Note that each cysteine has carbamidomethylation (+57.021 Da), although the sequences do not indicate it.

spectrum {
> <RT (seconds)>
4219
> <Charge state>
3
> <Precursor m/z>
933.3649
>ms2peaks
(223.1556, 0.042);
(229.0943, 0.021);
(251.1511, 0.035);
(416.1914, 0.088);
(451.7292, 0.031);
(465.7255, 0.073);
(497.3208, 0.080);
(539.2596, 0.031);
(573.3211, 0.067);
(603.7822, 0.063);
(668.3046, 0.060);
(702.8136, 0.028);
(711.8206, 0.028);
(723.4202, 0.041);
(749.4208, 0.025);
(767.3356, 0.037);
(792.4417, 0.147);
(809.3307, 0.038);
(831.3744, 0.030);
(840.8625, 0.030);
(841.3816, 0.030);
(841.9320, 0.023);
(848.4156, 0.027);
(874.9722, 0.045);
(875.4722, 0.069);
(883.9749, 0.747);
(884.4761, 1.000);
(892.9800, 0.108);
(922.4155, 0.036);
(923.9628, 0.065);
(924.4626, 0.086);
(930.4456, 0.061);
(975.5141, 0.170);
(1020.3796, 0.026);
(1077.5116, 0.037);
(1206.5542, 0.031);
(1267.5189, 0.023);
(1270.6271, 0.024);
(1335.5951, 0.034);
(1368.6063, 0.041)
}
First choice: HIVNHDDVFEESEELS(+79.97)S(+79.97)DEEM(+15.99)K(+4.03), possible; HIVNHDDVFEES(+79.97)EELSS(+79.97)DEEM(+15.99)K(+4.03), unlikely; HIVNHDDVFEES(+79.97)EELS(+79.97)SDEEM(+15.99)K(+4.03), unlikely
Measured neutral mass: 2797.073 Da
Annotation, assuming the first: 223.1556: a2; 251.1511: b2; 416.1914: b7^2+; 465.7255: b8^2+; 539.2596: b9^2+; 603.7822: b10^2+; 668.3046: b11^2+; 702.8136: b12-H2O^2+; 711.8206: b12^2+; 767.3356: b13-H2O^2+; 831.3744: b7; 840.8625: b14^2+; 930.4456: b8; 1077.5116: b9; 1206.5542: b10; 1335.5951: b11

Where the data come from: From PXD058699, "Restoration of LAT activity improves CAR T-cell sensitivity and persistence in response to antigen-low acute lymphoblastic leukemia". Organism: Homo sapiens. The protease used was trypsin. Instrument: Q Exactive HF-X, HCD.